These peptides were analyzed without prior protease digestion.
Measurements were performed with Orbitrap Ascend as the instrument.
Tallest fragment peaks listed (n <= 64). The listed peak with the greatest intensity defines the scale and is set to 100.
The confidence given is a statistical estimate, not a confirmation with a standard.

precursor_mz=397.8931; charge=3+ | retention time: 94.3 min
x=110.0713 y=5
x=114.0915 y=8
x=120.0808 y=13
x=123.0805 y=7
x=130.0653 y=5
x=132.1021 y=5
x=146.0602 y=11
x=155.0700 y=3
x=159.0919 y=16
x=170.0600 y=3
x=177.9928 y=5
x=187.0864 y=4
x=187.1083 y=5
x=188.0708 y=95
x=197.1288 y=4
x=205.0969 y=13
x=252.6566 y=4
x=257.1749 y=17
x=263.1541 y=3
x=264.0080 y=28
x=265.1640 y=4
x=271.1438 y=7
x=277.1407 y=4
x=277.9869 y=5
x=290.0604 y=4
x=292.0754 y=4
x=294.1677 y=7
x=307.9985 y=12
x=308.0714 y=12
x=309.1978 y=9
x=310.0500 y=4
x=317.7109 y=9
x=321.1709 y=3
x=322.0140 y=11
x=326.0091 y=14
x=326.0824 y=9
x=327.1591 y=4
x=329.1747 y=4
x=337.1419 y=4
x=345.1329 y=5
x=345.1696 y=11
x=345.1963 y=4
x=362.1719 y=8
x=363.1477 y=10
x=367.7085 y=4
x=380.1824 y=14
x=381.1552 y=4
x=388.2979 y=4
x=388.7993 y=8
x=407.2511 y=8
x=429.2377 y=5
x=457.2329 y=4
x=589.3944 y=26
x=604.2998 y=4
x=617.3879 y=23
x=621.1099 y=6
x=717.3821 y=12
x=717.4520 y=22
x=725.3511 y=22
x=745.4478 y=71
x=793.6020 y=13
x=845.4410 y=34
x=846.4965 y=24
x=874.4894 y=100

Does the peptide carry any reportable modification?
No modifications to list.

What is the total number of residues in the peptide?
The peptide is 9 residues long.

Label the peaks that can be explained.
ion	m/z
y1 +W	205.10
b2 +HR	294.17
b3 +L	407.25
b4++ +P	252.66
b5 +L	617.39
b5++	309.20
b6 +Q	745.45
b7 +E	874.49
y1-H2O	187.09
b2-NH3	277.14
b7-NH3++	429.24
a5	589.39
a6	717.45
a7	846.50
imm H	110.07
imm W	159.09

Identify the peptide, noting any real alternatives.
HRLPLQELW
Posterior probability: 99%
Runners-up: none